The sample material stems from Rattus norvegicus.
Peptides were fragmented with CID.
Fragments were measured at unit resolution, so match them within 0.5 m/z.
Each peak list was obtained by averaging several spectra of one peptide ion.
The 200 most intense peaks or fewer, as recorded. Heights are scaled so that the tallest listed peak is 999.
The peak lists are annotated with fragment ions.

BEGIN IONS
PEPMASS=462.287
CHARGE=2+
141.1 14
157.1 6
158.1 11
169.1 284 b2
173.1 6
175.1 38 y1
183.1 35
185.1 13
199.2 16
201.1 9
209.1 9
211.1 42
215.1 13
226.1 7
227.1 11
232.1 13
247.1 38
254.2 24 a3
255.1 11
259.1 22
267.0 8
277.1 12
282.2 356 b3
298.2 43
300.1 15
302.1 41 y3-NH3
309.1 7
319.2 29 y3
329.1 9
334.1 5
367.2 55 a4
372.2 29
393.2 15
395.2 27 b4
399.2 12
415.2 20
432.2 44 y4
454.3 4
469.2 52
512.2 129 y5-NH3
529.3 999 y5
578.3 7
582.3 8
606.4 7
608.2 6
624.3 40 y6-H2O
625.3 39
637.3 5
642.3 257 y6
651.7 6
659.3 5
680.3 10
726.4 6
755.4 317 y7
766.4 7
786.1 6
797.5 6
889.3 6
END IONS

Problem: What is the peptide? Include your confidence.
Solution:
* PALLPLSGR - confident, 99%